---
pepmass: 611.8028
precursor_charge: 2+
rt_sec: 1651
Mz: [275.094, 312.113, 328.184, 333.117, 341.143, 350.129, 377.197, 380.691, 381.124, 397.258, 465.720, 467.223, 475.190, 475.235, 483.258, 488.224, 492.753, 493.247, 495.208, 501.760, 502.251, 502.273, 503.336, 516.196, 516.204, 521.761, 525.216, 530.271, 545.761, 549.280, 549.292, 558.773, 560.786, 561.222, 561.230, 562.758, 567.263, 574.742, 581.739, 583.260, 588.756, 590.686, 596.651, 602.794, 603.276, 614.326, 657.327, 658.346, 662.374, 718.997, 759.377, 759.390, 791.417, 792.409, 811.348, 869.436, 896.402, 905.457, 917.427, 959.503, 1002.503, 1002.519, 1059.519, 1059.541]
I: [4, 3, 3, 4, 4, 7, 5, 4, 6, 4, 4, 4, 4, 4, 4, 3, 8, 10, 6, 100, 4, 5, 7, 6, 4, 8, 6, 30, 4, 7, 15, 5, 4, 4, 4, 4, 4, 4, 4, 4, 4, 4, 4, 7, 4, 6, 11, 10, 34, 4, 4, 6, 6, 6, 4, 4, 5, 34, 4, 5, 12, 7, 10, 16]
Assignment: YGPNELTATEK [99%]
Mods: none
Molecular formula: C53H83N13O20
Calculated mass: 1221.5877 Da
Precursor error: +2.7 ppm
Bonds covered: 7 of 10
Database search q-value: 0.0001
Protein's organism: Candidatus Lokiarchaeum
Stretches of unproven order: T7-A8, T9-K11
Matched peaks:
| m/z | ion |
|---|---|
| 501.760 | y(9) 2+ |
| 905.457 | y(8) |
| 662.374 | y(6) |
| 530.271 | y(10) 2+ |
| 1059.541 | y(10) |
| 549.292 | y(5) |
| 1002.503 | y(9) |
| 493.247 | y(9)-NH3 2+ |
| 492.753 | y(9)-H2O 2+ |
| 521.761 | y(10)-NH3 2+ |
| 602.794 | parent-H2O 2+ |
| 791.417 | y(7) |
| 377.197 | y(3) |
| 561.230 | b(5) |

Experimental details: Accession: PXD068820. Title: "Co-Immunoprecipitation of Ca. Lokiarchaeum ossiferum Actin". Biological source: Candidatus Lokiarchaeum ossiferum. Experimental condition: material: formaldehyde-crosslinked cell lysate; treatment: anti-Lokiactin antibody pull-down; extract: immunoprecipitation, on-bead digest. Digestion was done with trypsin. Instrument: timsTOF HT.